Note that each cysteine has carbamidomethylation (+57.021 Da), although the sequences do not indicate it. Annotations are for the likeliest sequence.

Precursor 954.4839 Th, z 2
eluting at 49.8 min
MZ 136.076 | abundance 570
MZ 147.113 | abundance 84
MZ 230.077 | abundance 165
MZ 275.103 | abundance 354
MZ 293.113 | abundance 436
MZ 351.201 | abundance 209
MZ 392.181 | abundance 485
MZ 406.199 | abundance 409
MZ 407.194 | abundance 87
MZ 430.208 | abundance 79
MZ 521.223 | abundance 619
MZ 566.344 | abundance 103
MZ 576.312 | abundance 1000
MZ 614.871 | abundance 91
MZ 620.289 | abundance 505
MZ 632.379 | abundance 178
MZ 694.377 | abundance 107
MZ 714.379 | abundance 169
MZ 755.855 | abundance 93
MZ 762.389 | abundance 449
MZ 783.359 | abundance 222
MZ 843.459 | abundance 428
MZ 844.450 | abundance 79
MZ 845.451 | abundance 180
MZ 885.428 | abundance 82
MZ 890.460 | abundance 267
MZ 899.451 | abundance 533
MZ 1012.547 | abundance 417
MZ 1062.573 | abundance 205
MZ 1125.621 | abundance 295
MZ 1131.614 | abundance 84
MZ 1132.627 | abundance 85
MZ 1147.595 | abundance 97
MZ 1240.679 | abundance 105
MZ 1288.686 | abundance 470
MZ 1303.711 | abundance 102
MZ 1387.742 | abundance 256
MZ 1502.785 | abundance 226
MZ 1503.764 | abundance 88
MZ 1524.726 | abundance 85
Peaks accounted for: 147.11 y1 | 351.20 y3 | 576.31 y5 | 762.39 y6 | 899.45 y7 | 1012.55 y8 | 1125.62 y9 | 1288.69 y10 | 1387.74 y11 | 694.38 y11²⁺ | 1502.79 y12 | 293.11 b2 | 406.20 b3 | 521.22 b4 | 620.29 b5 | 783.36 b6 | 275.10 b2-H2O | 392.18 internal YLD | 430.21 internal PQGF | 136.08 imm Y
Top hit: [Acetyl]-SYLDVYLIHWPQGFK [99%]
Elemental formula: C94H130N20O23
Theoretical neutral mass: 1906.9618 Da
Error: -4.5 ppm
Share of listed intensity explained: 74%
Order not fixed by the main ion series: S1-Y2, P11-Q12, G13-F14

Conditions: Sample source (organism): Homo sapiens. Sample conditions: run type: fraction series; strain: MHCC97H; material: cells; health: hepatocellular carcinoma; method: Q Exactive, data-dependent LC-MS/MS; fraction: fraction 18. The data were collected using HCD fragmentation.